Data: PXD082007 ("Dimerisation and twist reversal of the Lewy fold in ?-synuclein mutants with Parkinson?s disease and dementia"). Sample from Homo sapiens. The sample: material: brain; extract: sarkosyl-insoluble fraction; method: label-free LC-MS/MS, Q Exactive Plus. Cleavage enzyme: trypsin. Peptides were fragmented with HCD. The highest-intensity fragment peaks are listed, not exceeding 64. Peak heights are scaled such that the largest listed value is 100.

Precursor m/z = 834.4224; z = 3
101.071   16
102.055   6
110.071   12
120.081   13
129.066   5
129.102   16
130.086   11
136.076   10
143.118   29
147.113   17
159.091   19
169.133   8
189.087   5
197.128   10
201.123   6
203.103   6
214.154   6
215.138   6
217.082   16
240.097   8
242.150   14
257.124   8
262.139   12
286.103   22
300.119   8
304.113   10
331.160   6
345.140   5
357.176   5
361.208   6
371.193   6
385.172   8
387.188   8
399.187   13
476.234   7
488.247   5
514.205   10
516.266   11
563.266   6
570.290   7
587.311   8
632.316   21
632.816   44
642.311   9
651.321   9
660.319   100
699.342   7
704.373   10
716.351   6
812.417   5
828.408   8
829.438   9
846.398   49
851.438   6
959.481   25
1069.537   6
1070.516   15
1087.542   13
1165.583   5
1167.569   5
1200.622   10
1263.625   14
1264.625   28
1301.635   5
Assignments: y6 at 660.319, y7 at 846.398, y8 at 959.481, immonium W at 159.091, y1 at 147.113, int SE at 217.082, y1-18 at 129.102, immonium Q at 101.071, y9-17 at 1070.516, int QL at 242.150, y9 at 1087.542, int PSDV at 399.187, y2 at 262.139, y1-17 at 130.086, y10 at 1200.622, b12^2 at 651.321, y6-18 at 642.311, b8 at 829.438, int QQ at 257.124, int PSD at 300.119, b6 at 587.311, b6-17 at 570.290, y4 at 476.234, y5 at 563.266, y3 at 361.208, y9-18 at 1069.537, b2 at 203.103, immonium E at 102.055, b7 at 716.351, b4 at 331.160, int LS at 201.123, int QL-28 at 214.154, b8-17 at 812.417, int SE-28 at 189.087, b12 at 1301.635, int SEQ at 345.140, b5 at 488.247, int GA at 129.066
Top hit: TTGAR[Deamidated]VELSEQQLQLWPSDVDK [good, 90%]
Modifications: citrullination on R5 | Elemental formula: C108H173N29O39 | Share of listed intensity explained: 60% | Cleavages seen: 16 of 21 | Source protein: 2',3'-cyclic-nucleotide 3'-phosphodiesterase (CNP, P09543) | Position in protein: 295-316 | Observed mass: 2500.245 Da